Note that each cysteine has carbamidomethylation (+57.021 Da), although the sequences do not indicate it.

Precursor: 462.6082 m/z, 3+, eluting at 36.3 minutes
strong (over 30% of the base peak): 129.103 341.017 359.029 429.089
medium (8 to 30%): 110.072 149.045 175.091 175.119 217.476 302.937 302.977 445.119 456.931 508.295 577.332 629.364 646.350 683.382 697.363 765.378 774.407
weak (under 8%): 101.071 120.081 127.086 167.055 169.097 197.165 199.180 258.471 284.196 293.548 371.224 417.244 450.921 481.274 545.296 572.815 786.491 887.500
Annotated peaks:
- 175.119: y1
- 417.244: y3
- 545.296: y4
- 646.350: y5
- 774.407: y6
- 887.500: y7
- 508.295: y8²⁺
- 572.815: y9²⁺
- 629.364: y10²⁺
- 371.224: b3
- 456.931: prec-NH3³⁺
- 101.071: immonium Q
Peptide call: KIEKLQTQLER
Probability: 0.99
Alternative assignments: nothing close
Modified residues: none; Formula: C60H108N18O19; Bonds covered: 9 of 10; Protein match: Protein Daple (CCDC88C, Q9P219); Protein positions: 509-519; Observed mass: 1384.803 Da

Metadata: The sample was sourced from Homo sapiens. Recorded for this sample: strain: HEK293; material: cells; extract: FLAG immunoprecipitation. The sample was digested using trypsin. Measured on Q Exactive HF (HCD).